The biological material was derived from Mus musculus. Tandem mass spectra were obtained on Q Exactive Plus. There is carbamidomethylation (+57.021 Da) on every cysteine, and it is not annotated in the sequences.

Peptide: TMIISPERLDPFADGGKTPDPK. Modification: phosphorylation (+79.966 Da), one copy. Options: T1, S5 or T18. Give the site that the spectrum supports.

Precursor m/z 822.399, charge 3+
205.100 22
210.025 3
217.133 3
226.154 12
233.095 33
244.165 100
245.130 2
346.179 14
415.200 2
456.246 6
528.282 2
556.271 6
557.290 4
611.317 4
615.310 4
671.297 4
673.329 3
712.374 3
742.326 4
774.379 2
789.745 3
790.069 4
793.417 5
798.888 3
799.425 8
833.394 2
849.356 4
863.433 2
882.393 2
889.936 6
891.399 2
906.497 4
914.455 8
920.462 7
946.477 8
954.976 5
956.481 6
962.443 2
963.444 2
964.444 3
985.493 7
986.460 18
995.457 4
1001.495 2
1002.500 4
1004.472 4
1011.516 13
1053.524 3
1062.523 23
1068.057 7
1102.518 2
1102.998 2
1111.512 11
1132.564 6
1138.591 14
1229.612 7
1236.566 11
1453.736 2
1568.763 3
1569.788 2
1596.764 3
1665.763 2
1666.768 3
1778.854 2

Looking at b2+ at 233.095 and b3+ at 346.179, the match is with S5, not with T1. Take y8+ at 799.425, y9+ at 914.455 and b10+ at 1236.566: this evidence fits S5 and not T18. The peptide is TMIIS[+79.9663]PERLDPFADGGKTPDPK, with the modification on S5.

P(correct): 99%
Fragment matches: 244.165 y2+; 456.246 y4+; 557.290 y5+; 799.425 y8+; 914.455 y9+; 985.493 y10+; 1132.564 y11+; 1229.612 y12+; 615.310 y12++; 920.462 y17++; 233.095 b2+; 346.179 b3+; 1236.566 b10+; 1111.512 b20++; 226.154 y2-H2O+; 995.457 y18-NH3++; 1011.516 y19-H3PO4++; 1068.057 y20-H3PO4++; 528.282 b5-H3PO4+; 1138.591 b10-H3PO4+; 1453.736 b13-H3PO4+; 1568.763 b14-H3PO4+; 882.393 b16-NH3++; 956.481 b18-H3PO4++; 1062.523 b20-H3PO4++; 1102.998 b20-NH3++; 205.100 a2+; 217.133 internal-MI-CO; 245.130 internal-MI; 611.317 internal-PERLD; 1569.788 b14-H3PO4+ iso1